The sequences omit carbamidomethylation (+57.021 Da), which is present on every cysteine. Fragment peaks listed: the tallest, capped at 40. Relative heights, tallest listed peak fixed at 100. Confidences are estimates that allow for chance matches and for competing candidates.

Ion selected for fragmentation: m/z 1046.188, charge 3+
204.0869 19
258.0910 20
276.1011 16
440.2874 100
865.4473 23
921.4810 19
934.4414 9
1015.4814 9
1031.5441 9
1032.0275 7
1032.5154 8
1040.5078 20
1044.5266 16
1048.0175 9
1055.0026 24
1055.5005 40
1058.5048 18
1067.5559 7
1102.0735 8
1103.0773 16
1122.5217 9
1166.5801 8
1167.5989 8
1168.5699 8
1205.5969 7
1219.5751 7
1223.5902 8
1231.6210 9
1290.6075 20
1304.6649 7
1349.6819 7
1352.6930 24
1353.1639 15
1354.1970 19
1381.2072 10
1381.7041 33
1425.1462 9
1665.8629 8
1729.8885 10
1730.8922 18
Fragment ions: 440.29 -> y4 | 1729.89 -> y16 | 865.45 -> y16++ | 1102.07 -> y21++ | 1352.69 -> y25++ | 1381.21 -> y26++ | 276.10 -> b3 | 258.09 -> b3-H2O | 1381.70 -> y26++ iso1 | 1730.89 -> y16 iso1
Match: GSMVGPFQEAAFALPVSGM[+15.9949]DKPVFTDPPVK via the M+1 peak
Posterior probability: 55%
Observed mass: 3135.542 Da (M+1 peak)

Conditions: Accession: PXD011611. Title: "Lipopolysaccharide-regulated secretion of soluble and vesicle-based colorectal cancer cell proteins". The specimen is from Homo sapiens. Conditions of this sample: health: colorectal cancer. Cleavage enzyme: trypsin. Spectra were recorded on Q Exactive using HCD fragmentation.